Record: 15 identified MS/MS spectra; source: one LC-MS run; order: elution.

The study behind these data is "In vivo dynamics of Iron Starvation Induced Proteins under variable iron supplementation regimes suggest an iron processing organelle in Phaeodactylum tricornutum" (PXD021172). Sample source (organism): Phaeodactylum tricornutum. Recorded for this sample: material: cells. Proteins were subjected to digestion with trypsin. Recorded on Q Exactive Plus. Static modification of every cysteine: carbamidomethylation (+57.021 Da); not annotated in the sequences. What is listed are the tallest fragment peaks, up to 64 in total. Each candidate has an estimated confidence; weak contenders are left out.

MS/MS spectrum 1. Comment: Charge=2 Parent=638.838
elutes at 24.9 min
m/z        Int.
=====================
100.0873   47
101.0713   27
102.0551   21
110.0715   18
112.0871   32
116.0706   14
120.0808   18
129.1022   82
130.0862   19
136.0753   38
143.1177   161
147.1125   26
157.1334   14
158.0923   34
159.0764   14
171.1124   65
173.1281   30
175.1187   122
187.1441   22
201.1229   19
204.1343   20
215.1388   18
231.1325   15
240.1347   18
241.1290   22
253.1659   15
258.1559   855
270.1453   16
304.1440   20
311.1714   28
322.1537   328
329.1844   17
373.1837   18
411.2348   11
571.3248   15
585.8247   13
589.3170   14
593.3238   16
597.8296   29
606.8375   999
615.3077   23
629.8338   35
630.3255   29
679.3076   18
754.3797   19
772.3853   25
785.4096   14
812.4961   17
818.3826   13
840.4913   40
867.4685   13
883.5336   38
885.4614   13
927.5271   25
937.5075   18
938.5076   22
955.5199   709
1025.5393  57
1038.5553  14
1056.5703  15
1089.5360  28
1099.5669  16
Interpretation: AVSALRLEDM[Oxidation]R
ID confidence: 99%
Runners-up: none found
Explained intensity: 82%
Protein's organism: Phaeodactylum tricornutum
Peak annotations:
y1	175.12
y2	322.15
y5	679.31
b2	171.11
b4	329.18
b8	840.49
b9	955.52
y1-NH3	158.09
y2-CH4SO	258.16
y2-H2O	304.14
y3-CH4SO	373.18
y5-CH4SO	615.31
y6-NH3	818.38
y9-NH3	1089.54
b3-H2O	240.13
b4-H2O	311.17
b9-H2O	937.51
b10-CH4SO	1038.56
a2	143.12
a8	812.50
a9	927.53
p-CH4SO^2	606.84
p-H2O^2	629.83
p-NH3^2	630.33
imm E	102.06
imm R-NH3	112.09

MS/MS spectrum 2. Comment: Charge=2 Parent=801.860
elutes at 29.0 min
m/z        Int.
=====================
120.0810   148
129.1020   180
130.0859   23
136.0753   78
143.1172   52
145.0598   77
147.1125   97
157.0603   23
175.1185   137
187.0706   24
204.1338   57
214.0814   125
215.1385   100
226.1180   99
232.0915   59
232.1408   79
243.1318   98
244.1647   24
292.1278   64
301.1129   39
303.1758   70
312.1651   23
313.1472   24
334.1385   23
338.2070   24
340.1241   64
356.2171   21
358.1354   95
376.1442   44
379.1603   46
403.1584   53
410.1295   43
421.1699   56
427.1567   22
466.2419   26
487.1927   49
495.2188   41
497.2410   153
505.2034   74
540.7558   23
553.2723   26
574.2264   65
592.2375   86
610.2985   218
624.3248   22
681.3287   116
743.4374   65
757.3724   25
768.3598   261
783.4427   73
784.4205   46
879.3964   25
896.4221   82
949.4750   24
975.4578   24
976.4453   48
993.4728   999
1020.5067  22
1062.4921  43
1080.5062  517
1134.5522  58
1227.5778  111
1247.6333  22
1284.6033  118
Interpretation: SGSSGFSPQSAGSYAGR
ID confidence: 99%
Runners-up: none found
Explained intensity: 73%
Protein's organism: Phaeodactylum tricornutum
Peak annotations:
y1	175.12
y2	232.14
y3	303.18
y4	466.24
y5	553.27
y6	610.30
y7	681.33
y8	768.36
y9	896.42
y10	993.47
y10^2	497.24
y11	1080.51
y11^2	540.76
y12	1227.58
y13	1284.60
b2	145.06
b3	232.09
b5	376.14
y9-NH3	879.40
y10-H2O	975.46
y10-NH3	976.45
y11-H2O	1062.49
b3-H2O	214.08
b4-H2O	301.11
b5-H2O	358.14
b6-H2O	505.20
b7-H2O	592.24
int PQ	226.12
int SGF	292.13
int SSGF	379.16
imm F	120.08
imm Y	136.08

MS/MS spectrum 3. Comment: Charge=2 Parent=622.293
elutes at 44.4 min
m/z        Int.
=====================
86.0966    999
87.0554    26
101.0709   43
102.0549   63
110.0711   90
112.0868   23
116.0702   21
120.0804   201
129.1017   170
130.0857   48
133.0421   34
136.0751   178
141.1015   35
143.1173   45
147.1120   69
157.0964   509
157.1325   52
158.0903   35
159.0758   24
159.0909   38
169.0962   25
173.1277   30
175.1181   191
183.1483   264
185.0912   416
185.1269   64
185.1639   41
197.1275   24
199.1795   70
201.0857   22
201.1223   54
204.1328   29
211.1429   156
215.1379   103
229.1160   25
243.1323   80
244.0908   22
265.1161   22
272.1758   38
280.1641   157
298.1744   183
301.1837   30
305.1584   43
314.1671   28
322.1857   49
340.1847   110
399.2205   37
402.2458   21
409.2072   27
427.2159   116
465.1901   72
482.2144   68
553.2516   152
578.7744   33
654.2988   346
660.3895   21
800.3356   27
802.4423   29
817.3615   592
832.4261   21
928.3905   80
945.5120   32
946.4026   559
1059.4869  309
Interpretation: SPLEYTACFR
ID confidence: 99%
Runners-up: none found
Explained intensity: 83%
Protein's organism: Phaeodactylum tricornutum
Peak annotations:
y1	175.12
y2	322.19
y3	482.21
y4	553.25
y5	654.30
y6	817.36
y7	946.40
y8	1059.49
y9^2	578.77
b2	185.09
b3	298.17
b4	427.22
y1-NH3	158.09
y2-NH3	305.16
y3-NH3	465.19
y6-NH3	800.34
y7-H2O	928.39
b3-H2O	280.16
b4-H2O	409.21
a2	157.10
a4	399.22
int PL-CO	183.15
int PL	211.14
int LE-CO	215.14
int LE	243.13
int YT	265.12
int PLE	340.18
imm L/I	86.10
imm E	102.05
imm R-NH3	112.09
imm F	120.08
imm C(cam)	133.04
imm Y	136.08

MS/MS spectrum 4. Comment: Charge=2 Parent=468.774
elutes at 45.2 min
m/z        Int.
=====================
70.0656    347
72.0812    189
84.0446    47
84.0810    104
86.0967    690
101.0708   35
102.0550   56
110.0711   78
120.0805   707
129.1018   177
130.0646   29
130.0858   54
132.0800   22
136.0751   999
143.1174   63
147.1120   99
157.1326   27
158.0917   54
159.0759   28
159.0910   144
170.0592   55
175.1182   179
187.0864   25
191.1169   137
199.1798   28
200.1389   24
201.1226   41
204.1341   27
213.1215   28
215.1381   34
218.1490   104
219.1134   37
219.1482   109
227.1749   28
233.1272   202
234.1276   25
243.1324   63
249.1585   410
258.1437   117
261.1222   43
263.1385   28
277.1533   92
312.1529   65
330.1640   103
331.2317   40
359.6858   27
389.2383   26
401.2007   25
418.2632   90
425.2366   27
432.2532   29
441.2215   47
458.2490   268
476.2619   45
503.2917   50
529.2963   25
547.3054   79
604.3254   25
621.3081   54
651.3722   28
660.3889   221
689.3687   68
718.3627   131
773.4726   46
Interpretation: YLLESLAK
ID confidence: 99%
Runners-up: none found
Explained intensity: 51%
Protein's organism: Phaeodactylum tricornutum
Peak annotations:
y1	147.11
y2	218.15
y3	331.23
y4	418.26
y5	547.31
y6	660.39
y7	773.47
b2	277.15
y1-H2O	129.10
y1-NH3	130.09
y2-H2O	200.14
y2-NH3	201.12
y5-H2O	529.30
a2	249.16
int LL-CO	199.18
int LE-CO	215.14
int LL	227.17
int LE	243.13
int LES-H2O	312.15
int LES	330.16
int ESLA	401.20
imm E-H2O	84.04
imm K-NH3	84.08
imm L/I	86.10
imm E	102.06
imm Y	136.08

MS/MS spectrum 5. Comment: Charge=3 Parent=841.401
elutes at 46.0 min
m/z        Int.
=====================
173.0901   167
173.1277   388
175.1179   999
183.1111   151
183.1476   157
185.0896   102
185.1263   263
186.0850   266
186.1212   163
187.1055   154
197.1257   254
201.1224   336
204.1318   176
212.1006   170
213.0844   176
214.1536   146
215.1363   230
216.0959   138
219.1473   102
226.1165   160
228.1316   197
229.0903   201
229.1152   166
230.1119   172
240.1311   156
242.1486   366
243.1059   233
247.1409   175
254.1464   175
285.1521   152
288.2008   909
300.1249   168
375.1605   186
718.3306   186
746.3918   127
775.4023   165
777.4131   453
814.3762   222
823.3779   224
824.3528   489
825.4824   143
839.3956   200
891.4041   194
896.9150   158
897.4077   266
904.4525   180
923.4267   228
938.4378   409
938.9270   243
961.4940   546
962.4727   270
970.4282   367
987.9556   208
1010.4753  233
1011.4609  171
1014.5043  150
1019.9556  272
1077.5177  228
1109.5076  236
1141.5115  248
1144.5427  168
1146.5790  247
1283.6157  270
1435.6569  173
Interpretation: GLAGGQVM[Oxidation]DLECEGKGSATLEDLR
ID confidence: 90%
Runners-up: none found
Explained intensity: 41%
Protein's organism: Phaeodactylum tricornutum
Peak annotations:
y1	175.12
y2	288.20
y6	746.39
y8	904.45
y9	961.49
y11	1146.58
y13	1435.66
y13^2	718.33
y15^2	839.40
y16^2	896.92
y17^2	970.43
y18^2	1019.96
b3	242.15
y17-CH4SO^2	938.44
y18-NH3^2	1011.46
b22-NH3^2	1109.51
a3	214.15
int AGG	186.09
int GSA	216.10
int GGQ	243.11
int GQV	285.15

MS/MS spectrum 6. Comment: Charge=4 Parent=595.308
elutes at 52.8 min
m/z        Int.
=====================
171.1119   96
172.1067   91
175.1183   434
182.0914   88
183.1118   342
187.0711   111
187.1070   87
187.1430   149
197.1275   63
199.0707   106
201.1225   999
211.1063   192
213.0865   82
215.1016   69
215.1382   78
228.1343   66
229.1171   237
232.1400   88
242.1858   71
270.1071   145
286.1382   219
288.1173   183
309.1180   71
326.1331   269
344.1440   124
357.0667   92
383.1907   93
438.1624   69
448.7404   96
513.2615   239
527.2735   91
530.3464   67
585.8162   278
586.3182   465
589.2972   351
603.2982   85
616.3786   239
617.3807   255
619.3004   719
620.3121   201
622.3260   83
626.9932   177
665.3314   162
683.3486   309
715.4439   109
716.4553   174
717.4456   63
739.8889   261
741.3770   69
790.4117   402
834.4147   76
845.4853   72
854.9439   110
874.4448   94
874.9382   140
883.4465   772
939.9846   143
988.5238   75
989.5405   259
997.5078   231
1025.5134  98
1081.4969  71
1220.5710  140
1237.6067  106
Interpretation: GVEVDIGETLKPDEYIGMTRR
ID confidence: 99%
Runners-up: none found
Explained intensity: 68%
Protein's organism: Phaeodactylum tricornutum
Peak annotations:
y1	175.12
y7^2	448.74
y8	1025.51
y8^2	513.26
y10^2	619.30
y11^2	683.35
y12^2	739.89
y13^2	790.41
y13^3	527.27
y15^2	883.45
y15^3	589.30
y16^2	939.98
y16^3	626.99
y17^2	997.51
y17^3	665.33
y19^3	741.38
b3	286.14
y5-NH3	603.30
y10-NH3	1220.57
y15-H2O^2	874.44
y15-NH3^2	874.94
int IG	171.11
int GE	187.07
int VD-CO	187.11
int TL-CO	187.14
int TL-H2O	197.13
int VE-CO	201.12
int VE-H2O	211.11
int PD	213.09
int VD	215.10
int TL	215.14
int VE	229.12
int LK	242.19
int GET-H2O	270.11
int GET	288.12
int EVD-H2O	326.13
int EVD	344.14

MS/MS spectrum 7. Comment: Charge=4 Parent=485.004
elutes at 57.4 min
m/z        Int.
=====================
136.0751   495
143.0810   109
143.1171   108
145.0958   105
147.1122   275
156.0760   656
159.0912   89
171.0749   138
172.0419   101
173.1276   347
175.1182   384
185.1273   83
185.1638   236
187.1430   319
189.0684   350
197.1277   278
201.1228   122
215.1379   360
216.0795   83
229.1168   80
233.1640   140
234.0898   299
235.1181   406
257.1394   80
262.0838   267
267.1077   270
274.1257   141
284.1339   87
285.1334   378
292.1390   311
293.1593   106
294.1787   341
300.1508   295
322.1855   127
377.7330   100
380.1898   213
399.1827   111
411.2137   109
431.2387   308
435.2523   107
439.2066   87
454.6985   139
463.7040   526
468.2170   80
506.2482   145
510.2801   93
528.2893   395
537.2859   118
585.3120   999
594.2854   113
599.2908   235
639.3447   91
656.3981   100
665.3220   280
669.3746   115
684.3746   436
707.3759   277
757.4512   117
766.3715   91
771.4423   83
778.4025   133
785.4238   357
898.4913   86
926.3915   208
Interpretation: CTADLVHEIITVGPHFK
ID confidence: 99%
Runners-up: none found
Explained intensity: 41%
Protein's organism: Phaeodactylum tricornutum
Peak annotations:
y1	147.11
y2	294.18
y3	431.24
y4	528.29
y5	585.31
y5^2	293.16
y6	684.37
y7	785.42
y11^2	639.34
b2	262.08
b7^2	399.18
b8	926.39
b8^2	463.70
y4-H2O	510.28
b8-H2O^2	454.70
a2	234.09
int GPH	292.14
int ADL	300.15
int HEI	380.19
int GPHF	439.21

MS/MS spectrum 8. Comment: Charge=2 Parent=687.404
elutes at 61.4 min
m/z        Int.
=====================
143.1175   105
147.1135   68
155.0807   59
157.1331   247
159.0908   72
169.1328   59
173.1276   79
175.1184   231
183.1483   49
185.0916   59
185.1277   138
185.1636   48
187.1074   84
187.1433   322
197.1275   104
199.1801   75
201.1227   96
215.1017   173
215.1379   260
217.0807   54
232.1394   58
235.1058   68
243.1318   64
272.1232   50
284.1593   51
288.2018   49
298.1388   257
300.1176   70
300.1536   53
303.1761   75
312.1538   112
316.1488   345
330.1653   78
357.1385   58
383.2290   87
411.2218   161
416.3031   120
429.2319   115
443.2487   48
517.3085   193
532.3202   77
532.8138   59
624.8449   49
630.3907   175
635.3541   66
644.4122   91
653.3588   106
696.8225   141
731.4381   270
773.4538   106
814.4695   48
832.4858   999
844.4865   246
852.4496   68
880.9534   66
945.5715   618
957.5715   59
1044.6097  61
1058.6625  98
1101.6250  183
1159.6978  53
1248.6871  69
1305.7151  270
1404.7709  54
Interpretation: VDTLITTLTIAGR
ID confidence: 99%
Runners-up: none found
Explained intensity: 57%
Protein's organism: Phaeodactylum tricornutum
Peak annotations:
y1	175.12
y2	232.14
y3	303.18
y5	517.31
y6	630.39
y7	731.44
y8	832.49
y9	945.57
y11	1159.70
b2	215.10
b3	316.15
b4	429.23
y8-H2O	814.47
b3-H2O	298.14
b4-H2O	411.22
a2	187.11
int TL-CO	187.14
int TL-H2O	197.13
int TL	215.14
int DT	217.08
int DTL-H2O	312.15
int DTL	330.17
int DTLI	443.25
Probably co-isolated: IADGPSDVGFGSIAELDKLR (3+, m/z 687.36): b2 185.13, y2 288.20, b3 300.15, y6 773.45, y7 844.49, y8 957.57, y10 1101.63, y11 1248.69, y12 1305.72, y13 1404.77

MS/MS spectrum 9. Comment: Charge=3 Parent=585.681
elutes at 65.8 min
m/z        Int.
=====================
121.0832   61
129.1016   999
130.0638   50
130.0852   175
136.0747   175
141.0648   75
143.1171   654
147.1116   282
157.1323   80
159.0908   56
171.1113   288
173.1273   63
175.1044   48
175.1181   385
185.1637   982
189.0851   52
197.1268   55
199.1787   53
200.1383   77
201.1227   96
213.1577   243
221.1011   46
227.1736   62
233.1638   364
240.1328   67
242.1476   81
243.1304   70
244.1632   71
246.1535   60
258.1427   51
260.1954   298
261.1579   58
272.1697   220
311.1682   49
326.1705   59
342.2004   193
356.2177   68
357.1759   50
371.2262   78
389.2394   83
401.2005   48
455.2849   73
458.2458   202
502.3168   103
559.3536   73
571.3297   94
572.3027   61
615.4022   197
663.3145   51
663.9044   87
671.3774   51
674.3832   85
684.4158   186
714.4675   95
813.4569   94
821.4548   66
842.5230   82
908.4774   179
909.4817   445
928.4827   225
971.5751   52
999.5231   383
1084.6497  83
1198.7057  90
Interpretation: LVSEKNIEQVLLELK
ID confidence: 99%
Runners-up: none found
Explained intensity: 42%
Protein's organism: Phaeodactylum tricornutum
Peak annotations:
y1	147.11
y2	260.20
y3	389.24
y4	502.32
y5	615.40
y6	714.47
y7	842.52
y8	971.58
y9	1084.65
y10	1198.71
y11^2	663.90
y14^2	821.45
b2	213.16
b6	671.38
y1-H2O	129.10
y1-NH3	130.09
y3-H2O	371.23
a2	185.16
int LLE	356.22
int NIE	357.18
int VLLE	455.28

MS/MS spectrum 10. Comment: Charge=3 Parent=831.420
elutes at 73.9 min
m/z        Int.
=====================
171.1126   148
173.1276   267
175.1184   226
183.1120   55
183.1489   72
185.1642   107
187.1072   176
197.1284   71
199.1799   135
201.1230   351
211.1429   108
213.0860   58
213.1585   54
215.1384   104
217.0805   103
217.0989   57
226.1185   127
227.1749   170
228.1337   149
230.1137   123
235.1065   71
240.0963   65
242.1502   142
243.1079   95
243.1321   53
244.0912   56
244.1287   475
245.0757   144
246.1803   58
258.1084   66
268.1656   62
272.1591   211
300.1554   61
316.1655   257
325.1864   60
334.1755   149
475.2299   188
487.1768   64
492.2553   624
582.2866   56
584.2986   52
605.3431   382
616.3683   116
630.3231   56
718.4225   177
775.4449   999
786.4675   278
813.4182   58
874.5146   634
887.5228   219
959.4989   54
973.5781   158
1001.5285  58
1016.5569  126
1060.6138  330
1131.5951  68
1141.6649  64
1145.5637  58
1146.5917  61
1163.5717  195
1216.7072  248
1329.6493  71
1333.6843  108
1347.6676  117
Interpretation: FSVLLNQDEVDTDETGIEQLVK
ID confidence: 90%
Runners-up: none found
Explained intensity: 16%
Peak annotations:
y2	246.18
y5	616.37
y7	786.47
y8	887.52
y9	1016.56
y10	1131.60
y12	1347.67
b2	235.11
b3	334.18
b10	1145.56
y12-H2O	1329.65
b2-H2O	217.10
b3-H2O	316.17

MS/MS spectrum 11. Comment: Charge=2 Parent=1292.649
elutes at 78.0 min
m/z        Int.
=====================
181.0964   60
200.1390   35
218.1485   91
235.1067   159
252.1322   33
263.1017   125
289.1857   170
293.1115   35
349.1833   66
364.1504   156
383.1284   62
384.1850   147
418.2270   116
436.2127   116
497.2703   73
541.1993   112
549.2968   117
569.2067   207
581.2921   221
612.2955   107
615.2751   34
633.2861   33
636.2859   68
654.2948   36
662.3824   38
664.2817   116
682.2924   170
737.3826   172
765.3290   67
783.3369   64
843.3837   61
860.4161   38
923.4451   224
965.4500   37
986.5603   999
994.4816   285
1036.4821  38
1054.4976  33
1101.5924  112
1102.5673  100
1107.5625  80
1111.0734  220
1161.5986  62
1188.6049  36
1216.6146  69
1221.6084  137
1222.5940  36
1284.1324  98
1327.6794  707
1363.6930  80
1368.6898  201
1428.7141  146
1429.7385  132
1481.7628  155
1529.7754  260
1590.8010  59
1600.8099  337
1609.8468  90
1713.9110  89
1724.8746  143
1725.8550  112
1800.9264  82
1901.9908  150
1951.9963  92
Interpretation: DFTPTANIDKLFNIAGEGVYEAAK
ID confidence: 99%
Runners-up: none found
Explained intensity: 45%
Protein's organism: Phaeodactylum tricornutum
Peak annotations:
y2	218.15
y3	289.19
y4	418.23
y5	581.29
y7	737.38
y9	923.45
y10	994.48
y11	1107.56
y12	1221.61
y13	1368.69
y14	1481.76
y15	1609.85
y16	1724.87
y18	1952.00
y21^2	1111.07
y22^2	1161.60
b2	263.10
b3	364.15
b6	633.29
b8	860.42
b11	1216.61
b12	1363.69
b14	1590.80
y2-H2O	200.14
y21-NH3^2	1102.57
b6-H2O	615.28
b8-NH3	843.38
a2	235.11
p-NH3^2	1284.13
int YE	293.11
int PTAN	384.19
int PTANI	497.27
int PTANID	612.30

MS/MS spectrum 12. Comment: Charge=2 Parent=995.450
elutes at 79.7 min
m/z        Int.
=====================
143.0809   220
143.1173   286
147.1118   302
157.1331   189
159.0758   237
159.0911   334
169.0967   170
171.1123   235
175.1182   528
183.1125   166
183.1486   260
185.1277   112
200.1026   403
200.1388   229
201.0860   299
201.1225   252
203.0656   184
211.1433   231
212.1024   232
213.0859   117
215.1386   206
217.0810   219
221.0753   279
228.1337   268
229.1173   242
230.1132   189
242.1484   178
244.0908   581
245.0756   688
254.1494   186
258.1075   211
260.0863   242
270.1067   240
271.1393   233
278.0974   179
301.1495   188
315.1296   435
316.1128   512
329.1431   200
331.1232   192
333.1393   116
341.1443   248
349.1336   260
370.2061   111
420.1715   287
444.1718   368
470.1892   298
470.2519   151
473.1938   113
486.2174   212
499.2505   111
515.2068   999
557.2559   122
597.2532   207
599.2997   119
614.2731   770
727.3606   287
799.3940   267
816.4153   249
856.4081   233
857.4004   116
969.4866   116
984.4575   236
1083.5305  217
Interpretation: DEAQAVLEQVEAESAAAGDS
ID confidence: 99%
Runners-up: none found
Explained intensity: 55%
Protein's organism: Phaeodactylum tricornutum
Peak annotations:
y2	221.08
y3	278.10
y4	349.13
y5	420.17
b2	245.08
b3	316.11
b4	444.17
b5	515.21
b6	614.27
b7	727.36
b8	856.41
b9	984.46
b10	1083.53
y2-H2O	203.07
y3-H2O	260.09
y4-H2O	331.12
y6-H2O	473.19
b6-NH3	597.25
a2	217.08
int AAG	200.10
int SAA-H2O	212.10
int SAA	230.11
int AGD	244.09
int AQA	271.14
int SAAA	301.15
int AAGD	315.13
int EAQ	329.14
int AQAV	370.21
int EQVE	486.22

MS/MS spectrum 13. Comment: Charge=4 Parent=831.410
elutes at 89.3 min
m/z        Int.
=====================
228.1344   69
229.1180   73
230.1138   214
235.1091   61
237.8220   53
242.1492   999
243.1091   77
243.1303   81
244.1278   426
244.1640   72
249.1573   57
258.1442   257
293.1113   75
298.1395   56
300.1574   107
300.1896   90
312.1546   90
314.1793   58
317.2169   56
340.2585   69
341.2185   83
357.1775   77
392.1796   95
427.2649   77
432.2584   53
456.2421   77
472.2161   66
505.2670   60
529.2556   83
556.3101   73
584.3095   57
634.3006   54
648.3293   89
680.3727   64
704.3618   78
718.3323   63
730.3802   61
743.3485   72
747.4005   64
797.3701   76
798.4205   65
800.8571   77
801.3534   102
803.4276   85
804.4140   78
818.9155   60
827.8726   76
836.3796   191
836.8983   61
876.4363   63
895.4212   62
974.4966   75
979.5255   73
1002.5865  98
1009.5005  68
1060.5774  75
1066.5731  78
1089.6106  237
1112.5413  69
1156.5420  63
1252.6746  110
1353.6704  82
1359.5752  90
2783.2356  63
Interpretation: LQVDFDKYM[Oxidation]SELDAIYDLYELENAKIPA
ID confidence: 90%
Runners-up: none found
Explained intensity: 35%
Protein's organism: Phaeodactylum tricornutum
Peak annotations:
y3	300.19
b2	242.15
b3	341.22
b4	456.24
b6	718.33
b8	1009.50
b9	1156.54
b12^2	743.35
b13^2	800.86
b14^2	836.38
b14-NH3^2	827.87
int NAK	314.18
int LEN	357.18
int IYD	392.18
int NAKI	427.26
int IYDL	505.27
b13^2 iso1	801.35

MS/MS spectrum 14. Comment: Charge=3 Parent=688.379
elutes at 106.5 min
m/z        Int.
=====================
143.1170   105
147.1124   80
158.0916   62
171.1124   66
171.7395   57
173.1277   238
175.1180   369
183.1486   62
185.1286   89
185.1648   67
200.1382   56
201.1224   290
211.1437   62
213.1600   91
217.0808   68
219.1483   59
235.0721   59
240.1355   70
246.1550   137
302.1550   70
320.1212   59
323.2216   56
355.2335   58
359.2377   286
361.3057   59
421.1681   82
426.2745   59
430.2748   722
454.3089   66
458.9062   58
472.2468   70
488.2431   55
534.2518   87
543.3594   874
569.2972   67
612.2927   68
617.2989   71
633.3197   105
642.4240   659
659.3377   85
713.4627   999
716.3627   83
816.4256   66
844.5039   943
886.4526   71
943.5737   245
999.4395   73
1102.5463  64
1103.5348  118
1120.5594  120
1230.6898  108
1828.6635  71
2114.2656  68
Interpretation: VTGFDITVASEVMAVLALAR
ID confidence: 99%
Runners-up: none found
Explained intensity: 79%
Protein's organism: Phaeodactylum tricornutum
Peak annotations:
y1	175.12
y2	246.16
y3	359.24
y4	430.27
y5	543.36
y6	642.42
y7	713.46
y8	844.50
y9	943.57
y12	1230.69
b2	201.12
b6	633.32
y1-NH3	158.09
b3-H2O	240.14
b7-H2O	716.36
b11-H2O	1102.55
a2	173.13
int VA-CO	143.12
int VA	171.11
int LA	185.13
int VL-CO	185.16
int VL	213.16
int SE	217.08
int GFD	320.12
int AVLA	355.23
int TGFD	421.17

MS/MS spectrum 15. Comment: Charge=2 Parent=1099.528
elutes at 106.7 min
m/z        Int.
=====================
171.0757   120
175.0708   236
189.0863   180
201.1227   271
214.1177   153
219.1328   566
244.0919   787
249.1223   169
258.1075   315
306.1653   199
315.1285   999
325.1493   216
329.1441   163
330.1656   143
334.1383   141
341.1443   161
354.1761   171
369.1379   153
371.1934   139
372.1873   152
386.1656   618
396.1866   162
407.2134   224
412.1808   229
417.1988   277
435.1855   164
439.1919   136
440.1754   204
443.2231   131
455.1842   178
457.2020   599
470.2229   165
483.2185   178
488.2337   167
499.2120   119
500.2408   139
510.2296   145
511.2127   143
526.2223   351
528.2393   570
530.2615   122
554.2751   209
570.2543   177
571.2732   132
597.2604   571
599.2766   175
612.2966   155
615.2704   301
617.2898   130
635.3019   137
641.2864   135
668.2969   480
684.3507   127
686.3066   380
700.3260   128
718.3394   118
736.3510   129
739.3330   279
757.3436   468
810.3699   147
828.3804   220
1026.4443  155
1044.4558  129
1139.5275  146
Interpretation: DQAAAASAAADTISTLDAFTSSL
ID confidence: 99%
Runners-up: none found
Explained intensity: 73%
Protein's organism: Phaeodactylum tricornutum
Peak annotations:
y2	219.13
y3	306.17
y4	407.21
y5	554.28
b2	244.09
b3	315.13
b4	386.17
b5	457.20
b6	528.24
b7	615.27
b8	686.31
b9	757.34
b10	828.38
b12	1044.46
y2-H2O	201.12
b4-NH3	369.14
b5-H2O	439.19
b5-NH3	440.18
b6-H2O	510.23
b6-NH3	511.21
b7-H2O	597.26
b8-H2O	668.30
b9-H2O	739.33
b10-H2O	810.37
b12-H2O	1026.44
b13-H2O	1139.53
a6	500.24
int ST-H2O	171.08
int SS	175.07
int ST	189.09
int AAA	214.12
int FT	249.12
int AAD	258.11
int AAAD	329.14
int DTI	330.17
int DAF	334.14
int DTIS	417.20
int DAFT	435.19